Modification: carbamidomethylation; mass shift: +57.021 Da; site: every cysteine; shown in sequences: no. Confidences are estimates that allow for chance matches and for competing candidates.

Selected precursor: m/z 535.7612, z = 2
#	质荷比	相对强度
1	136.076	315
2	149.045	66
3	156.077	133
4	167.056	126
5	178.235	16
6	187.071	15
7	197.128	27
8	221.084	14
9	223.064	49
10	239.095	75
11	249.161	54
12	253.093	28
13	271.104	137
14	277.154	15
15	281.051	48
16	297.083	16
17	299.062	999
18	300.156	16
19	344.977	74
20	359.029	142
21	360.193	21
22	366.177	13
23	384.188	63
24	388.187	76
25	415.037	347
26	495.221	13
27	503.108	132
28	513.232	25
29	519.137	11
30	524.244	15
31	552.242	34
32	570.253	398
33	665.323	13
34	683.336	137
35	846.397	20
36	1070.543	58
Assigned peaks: 156.08 y1 +H, 271.10 y2 +D, 384.19 y3 +I, 513.23 y4 +E, 570.25 y5 +G, 683.34 y6 +L, 846.40 y7 +Y, 388.19 b3 +[Gln->pyro-Glu]-QLY, 253.09 y2-H2O, 366.18 y3-H2O, 495.22 y4-H2O, 552.24 y5-H2O, 665.32 y6-H2O, 197.13 a2, 360.19 a3, 300.16 int LGE, 136.08 Imm-Y
Rank 1: [Gln->pyro-Glu]-QLYLGEIDH
Match probability: 0.99
Other possibilities: none
Formula: C49H71N11O16; Theoretical neutral mass: 1069.5080 Da; Explained intensity: 39%; Backbone bonds with an ion: 7 of 8; Taxon: Trichoplusia ni

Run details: Organisms in this study: Spodoptera frugiperda and Trichoplusia ni. The sample: strain: High Five; material: cells; extract: tryptic peptides, high pH reversed-phase prefractionated; method: MaxQuant Andromeda peak list, HCD FTMS. Proteolysis: trypsin. Processing: isotope clusters collapsed and converted to charge 1; other peaks left as measured.